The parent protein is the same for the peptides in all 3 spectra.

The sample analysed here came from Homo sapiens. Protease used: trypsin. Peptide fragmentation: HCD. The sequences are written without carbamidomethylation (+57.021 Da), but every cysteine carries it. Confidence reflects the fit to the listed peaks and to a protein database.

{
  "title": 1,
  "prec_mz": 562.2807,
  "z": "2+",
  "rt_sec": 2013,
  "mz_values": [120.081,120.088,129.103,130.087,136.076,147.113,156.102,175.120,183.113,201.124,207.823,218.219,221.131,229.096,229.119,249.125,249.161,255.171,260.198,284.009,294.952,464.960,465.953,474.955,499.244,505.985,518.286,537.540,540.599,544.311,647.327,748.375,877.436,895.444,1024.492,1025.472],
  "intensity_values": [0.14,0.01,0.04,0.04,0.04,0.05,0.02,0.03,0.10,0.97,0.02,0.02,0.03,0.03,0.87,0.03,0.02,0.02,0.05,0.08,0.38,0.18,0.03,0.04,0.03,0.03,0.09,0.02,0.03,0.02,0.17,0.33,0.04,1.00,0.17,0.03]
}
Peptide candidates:
  VEFTEEEIK - very strong
Peak assignments:
* 895.444 = y7
* 201.124 = a2
* 229.119 = b2
* 748.375 = y6
* 1024.492 = y8
* 647.327 = y5
* 120.081 = Imm-F
* 518.286 = y4
* 260.198 = y2
* 147.113 = y1
* 877.436 = y7-H2O
* 129.103 = y1-H2O
* 130.087 = y1-NH3
* 249.125 = internal FT
* 221.131 = internal FT-CO

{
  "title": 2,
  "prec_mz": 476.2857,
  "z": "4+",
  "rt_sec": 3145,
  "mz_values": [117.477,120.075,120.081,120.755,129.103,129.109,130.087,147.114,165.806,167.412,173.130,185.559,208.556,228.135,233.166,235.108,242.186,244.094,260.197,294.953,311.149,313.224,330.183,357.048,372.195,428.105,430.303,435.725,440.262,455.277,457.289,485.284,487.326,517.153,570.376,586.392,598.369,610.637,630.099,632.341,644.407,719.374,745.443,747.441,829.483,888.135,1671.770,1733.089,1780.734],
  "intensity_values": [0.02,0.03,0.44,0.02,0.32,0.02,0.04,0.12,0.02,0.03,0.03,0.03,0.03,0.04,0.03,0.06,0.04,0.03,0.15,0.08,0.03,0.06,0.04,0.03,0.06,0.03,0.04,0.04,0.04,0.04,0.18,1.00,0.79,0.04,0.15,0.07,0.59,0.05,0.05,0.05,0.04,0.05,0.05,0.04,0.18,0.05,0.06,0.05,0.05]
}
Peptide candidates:
  GRASLIFSLKNEVGGLIK - very strong
Peak assignments:
* 485.284 = b5
* 487.326 = y5
* 598.369 = b6
* 120.081 = Imm-F
* 129.103 = y1-H2O
* 829.483 = y8
* 457.289 = a5
* 570.376 = a6
* 260.197 = y2
* 147.114 = y1
* 586.392 = y6
* 372.195 = b4
* 235.108 = internal FS
* 745.443 = b7
* 130.087 = y1-NH3
* 430.303 = y4
* 242.186 = y2-H2O
* 228.135 = internal GGL
* 244.094 = internal NE

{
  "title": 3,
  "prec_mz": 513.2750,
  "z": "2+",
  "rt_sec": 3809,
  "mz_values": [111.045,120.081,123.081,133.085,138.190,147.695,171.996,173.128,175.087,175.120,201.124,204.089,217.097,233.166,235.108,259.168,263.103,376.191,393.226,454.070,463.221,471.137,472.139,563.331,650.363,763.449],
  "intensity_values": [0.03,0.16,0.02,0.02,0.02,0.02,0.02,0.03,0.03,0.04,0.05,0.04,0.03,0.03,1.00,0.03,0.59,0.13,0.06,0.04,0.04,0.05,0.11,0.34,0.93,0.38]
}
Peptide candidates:
  DFLSGLAFR - very strong
Peak assignments:
* 235.108 = a2
* 650.363 = y6
* 263.103 = b2
* 763.449 = y7
* 563.331 = y5
* 120.081 = Imm-F
* 376.191 = b3
* 393.226 = y3
* 201.124 = internal LS
* 463.221 = b4
* 175.120 = y1
* 173.128 = internal LS-CO

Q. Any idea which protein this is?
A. Tryptophan 5-hydroxylase 1 (TPH1, P17752).

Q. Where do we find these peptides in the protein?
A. GRASLIFSLKNEVGGLIK (16-33), VEFTEEEIK (164-172), DFLSGLAFR (240-248).

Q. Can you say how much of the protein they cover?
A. 8% coverage, from 36 of 444 residues.